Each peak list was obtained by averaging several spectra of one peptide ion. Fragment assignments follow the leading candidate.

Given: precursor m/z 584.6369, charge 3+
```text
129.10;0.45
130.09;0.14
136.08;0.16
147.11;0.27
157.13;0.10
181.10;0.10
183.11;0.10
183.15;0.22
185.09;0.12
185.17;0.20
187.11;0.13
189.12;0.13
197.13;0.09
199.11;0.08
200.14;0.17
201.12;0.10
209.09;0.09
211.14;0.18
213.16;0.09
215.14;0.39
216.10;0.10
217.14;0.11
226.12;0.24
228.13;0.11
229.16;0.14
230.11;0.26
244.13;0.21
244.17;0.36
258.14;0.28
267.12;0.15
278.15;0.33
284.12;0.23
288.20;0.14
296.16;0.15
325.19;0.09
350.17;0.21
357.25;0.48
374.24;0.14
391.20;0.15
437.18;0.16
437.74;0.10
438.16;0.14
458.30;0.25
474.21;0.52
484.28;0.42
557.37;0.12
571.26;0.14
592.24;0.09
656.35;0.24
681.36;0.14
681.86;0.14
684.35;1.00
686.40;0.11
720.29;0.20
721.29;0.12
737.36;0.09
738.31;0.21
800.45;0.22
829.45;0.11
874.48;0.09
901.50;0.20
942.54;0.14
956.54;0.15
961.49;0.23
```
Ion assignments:
  147.11 y1 +K
  357.25 y3 +PI
  458.30 y4 +T
  557.37 y5 +V
  800.45 y7 +NE
  901.50 y8 +T
  226.12 b2 +QP
  738.31 b7
  129.10 y1-H2O
  130.09 y1-NH3
  209.09 b2-NH3
  437.18 b4-H2O
  438.16 b4-NH3
  592.24 b6-NH3
  720.29 b7-H2O
  721.29 b7-NH3
  284.12 internal-PGE
Peptide call: QPNDPGEITNEVTPIK - 90%
PTMs: none
Share of listed intensity explained: 29%

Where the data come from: Material from Escherichia coli was analysed. Peptide fragmentation: HCD.